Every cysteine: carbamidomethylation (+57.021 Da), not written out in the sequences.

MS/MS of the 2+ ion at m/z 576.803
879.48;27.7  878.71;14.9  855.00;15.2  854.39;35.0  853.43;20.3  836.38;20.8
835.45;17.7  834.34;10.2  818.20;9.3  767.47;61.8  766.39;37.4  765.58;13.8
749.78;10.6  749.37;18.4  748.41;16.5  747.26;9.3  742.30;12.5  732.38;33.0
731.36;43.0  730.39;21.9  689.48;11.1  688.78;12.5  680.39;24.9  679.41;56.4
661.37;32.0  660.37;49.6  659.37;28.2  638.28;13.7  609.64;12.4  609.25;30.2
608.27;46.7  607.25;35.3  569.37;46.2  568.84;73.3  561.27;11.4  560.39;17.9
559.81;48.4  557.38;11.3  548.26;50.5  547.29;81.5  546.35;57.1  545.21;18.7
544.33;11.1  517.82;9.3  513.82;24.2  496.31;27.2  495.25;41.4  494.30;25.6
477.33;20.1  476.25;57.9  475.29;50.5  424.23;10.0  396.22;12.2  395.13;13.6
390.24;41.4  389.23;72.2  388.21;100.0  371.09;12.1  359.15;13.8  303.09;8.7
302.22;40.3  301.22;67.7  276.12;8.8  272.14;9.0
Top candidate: AGFFAIASSPGK
Certainty: near certain, 99%
Elemental formula: C54H81N13O15
Calculated monoisotopic mass: 1151.5975 Da
Explained intensity: 26%
Cleavages seen: 7 of 11
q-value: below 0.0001
Measured neutral mass: 1151.591 Da
Peak identities: 388.21 = y4+ | 301.22 = y3+ | 476.25 = b5-H2O+ | 546.35 = y6+ | 475.29 = y5+ | 660.37 = b7-H2O+ | 659.37 = y7+ | 494.30 = b5+ | 730.39 = y8+ | 477.33 = b5-H2O+ 13C | 276.12 = b3+

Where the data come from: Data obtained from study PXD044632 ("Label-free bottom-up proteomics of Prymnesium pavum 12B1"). Species sampled: Prymnesium parvum. Lyophilized cells lysed in urea/SDS buffer, sonicated, reduced (DTT), alkylated (IAA), trypsin digested; nanoLC C18 (150 mm) 183-min gradient, Orbitrap Fusion positive mode, data-dependent HCD with ion-trap MS2. The sample: strain: 12B1; material: lyophilized cell pellet; extract: tryptic peptides (urea/SDS lysate). Protease used: trypsin. Fragmentation was carried out by CID, with Orbitrap Fusion as the instrument. Fragment tolerance: 0.5 m/z.